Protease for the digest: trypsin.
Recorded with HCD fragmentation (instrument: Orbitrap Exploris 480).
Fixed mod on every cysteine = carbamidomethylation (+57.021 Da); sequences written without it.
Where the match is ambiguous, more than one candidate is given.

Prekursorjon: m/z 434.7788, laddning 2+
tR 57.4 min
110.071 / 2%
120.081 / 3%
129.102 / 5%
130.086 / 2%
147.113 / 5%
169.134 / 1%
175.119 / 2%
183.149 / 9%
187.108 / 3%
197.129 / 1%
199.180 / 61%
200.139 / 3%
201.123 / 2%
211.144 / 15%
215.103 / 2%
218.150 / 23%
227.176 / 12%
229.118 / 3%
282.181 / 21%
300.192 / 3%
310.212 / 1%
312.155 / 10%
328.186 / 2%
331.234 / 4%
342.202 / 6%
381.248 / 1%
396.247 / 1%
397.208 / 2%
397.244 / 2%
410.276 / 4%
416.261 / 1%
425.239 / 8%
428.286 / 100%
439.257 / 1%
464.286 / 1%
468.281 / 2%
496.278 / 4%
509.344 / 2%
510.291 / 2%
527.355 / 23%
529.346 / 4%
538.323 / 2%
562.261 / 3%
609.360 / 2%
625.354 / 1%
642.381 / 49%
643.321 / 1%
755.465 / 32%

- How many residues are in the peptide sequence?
  The peptide is 8 residues long.

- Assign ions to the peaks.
  147.11 y1
218.15 y2
331.23 y3
428.29 y4
527.36 y5
642.38 y6
755.47 y7
227.18 b2
342.20 b3
538.32 b5
129.10 y1-H2O
130.09 y1-NH3
200.14 y2-H2O
201.12 y2-NH3
410.28 y4-H2O
625.35 y6-NH3
199.18 a2
169.13 int(VP-CO)
183.15 int(PL-CO)
187.11 int(DV-CO)
197.13 int(VP)
211.14 int(PL)
215.10 int(DV)
229.12 int(LD)
282.18 int(PLA)
310.21 int(VPL)
312.16 int(DVP)
328.19 int(LDV)
381.25 int(VPLA)
425.24 int(LDVP)

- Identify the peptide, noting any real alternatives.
  1) ILDVPLAK (0.99)